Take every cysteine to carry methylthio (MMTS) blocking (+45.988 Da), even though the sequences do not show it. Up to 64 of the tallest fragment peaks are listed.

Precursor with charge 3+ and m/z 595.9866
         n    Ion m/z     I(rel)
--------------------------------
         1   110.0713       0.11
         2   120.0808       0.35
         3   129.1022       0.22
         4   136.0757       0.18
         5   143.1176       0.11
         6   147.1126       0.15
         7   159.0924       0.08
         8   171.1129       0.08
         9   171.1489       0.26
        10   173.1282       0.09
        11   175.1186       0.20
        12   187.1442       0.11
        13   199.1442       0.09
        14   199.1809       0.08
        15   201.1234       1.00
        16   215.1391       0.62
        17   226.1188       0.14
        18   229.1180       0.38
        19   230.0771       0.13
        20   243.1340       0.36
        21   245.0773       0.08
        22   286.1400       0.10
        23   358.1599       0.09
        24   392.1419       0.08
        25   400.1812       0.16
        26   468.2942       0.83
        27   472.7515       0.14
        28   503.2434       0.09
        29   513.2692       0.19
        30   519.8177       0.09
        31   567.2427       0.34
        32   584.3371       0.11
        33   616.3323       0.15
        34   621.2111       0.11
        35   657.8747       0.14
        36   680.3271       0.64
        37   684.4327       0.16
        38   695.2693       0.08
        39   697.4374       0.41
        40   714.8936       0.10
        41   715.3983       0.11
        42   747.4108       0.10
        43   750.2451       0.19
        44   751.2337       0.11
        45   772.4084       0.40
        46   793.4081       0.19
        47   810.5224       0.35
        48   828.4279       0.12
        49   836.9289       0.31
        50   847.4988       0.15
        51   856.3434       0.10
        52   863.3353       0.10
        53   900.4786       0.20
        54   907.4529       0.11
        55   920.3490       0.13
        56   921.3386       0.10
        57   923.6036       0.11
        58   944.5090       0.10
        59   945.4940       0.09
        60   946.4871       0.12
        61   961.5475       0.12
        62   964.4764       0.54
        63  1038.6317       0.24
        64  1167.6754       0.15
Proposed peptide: IEDNFEDIITKPPVR (0.99)
Modifications: none
Elemental formula: C80H128N20O26
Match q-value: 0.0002
Precursor neutral mass: 1784.938 Da
Annotated peaks:
* 120.0808 = imm(F)
* 175.1186 = y1
* 215.1391 = a2
* 243.1340 = b2
* 358.1599 = b3
* 392.1419 = internal-FED
* 468.2942 = y4
* 519.8177 = y9^2
* 584.3371 = y10^2
* 657.8747 = y11^2
* 697.4374 = y6
* 714.8936 = y12^2
* 715.3983 = y12^2 M+1
* 772.4084 = y13^2
* 810.5224 = y7
* 828.4279 = y14-17^2
* 836.9289 = y14^2
* 863.3353 = b7
* 923.6036 = y8
* 1038.6317 = y9
* 1167.6754 = y10
Likely interfering peptide: DIGNIISDAM(ox)K (2+, m/z 596.80): y1 147.1126, b2 229.1180, b3 286.1400, b4 400.1812, b5 513.2692, y5 567.2427, y6 680.3271, y7 793.4081, y8 907.4529, y9 964.4764

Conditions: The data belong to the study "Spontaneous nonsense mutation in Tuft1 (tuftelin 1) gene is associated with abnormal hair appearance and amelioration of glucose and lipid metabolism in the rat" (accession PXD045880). The sample was taken from Rattus norvegicus. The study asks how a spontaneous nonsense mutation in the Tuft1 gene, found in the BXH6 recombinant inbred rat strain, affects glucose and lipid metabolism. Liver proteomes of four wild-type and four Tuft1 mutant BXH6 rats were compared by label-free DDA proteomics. Sample conditions: strain: BXH6 recombinant inbred; material: liver; genotype: wild type. Peptides were produced with trypsin as the protease. Mass spectrometer: Orbitrap Exploris 480. Fragmentation method: HCD.